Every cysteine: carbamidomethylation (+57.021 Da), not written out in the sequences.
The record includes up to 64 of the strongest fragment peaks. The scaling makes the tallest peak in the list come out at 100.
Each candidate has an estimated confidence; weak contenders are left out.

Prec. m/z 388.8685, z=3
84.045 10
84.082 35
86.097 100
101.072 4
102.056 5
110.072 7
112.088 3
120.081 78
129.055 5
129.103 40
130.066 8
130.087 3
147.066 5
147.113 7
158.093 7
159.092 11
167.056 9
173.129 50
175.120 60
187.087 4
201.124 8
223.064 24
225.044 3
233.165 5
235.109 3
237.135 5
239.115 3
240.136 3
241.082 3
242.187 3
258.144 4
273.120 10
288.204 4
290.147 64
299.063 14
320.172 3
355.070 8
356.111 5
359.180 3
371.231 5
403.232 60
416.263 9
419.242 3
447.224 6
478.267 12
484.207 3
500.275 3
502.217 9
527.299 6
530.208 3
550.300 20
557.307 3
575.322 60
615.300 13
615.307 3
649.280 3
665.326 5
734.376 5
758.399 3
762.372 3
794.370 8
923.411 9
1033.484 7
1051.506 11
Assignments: 175.120 is y1+ +R, 290.147 is y2+ +D, 403.232 is y3+ +I, 550.300 is y4+ +F, 665.326 is y5+ +D, 794.370 is y6+ +E, 923.411 is y7+ +E, 1051.506 is y8+ +K, 242.187 is b2+ +IK, 371.231 is b3+ +E, 500.275 is b4+ +E, 615.300 is b5+ +D, 762.372 is b6+ +F, 158.093 is y1-NH3+, 273.120 is y2-NH3+, 734.376 is a6+, 240.136 is internal-KE-H2O, 258.144 is internal-KE, 502.217 is internal-KEED, 84.045 is Imm-E-H2O, 84.082 is Imm-K-NH3, 86.097 is Imm-L/I, 102.056 is Imm-E, 112.088 is Imm-R-NH3, 120.081 is Imm-F
Best candidate: IKEEDFIDR
Chance of being right: 0.99
Not ruled out: -
Modified residues: none
Chemical formula: C51H81N13O18
Share of listed intensity explained: 59%
Bonds covered: 8 of 8
Order not fixed by the main ion series: none

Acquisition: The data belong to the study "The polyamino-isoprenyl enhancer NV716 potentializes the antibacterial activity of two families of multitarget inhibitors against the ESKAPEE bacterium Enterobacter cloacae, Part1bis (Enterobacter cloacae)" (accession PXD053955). The sample comes from Enterobacter cloacae. Sample conditions: strain: ATCC 23355; material: cell lysate; extract: streptavidin enrichment of click-labelled proteins. Digestion enzyme: trypsin. The measurements were made on Q Exactive Plus. Note that fragments of known charge are reported as if singly charged.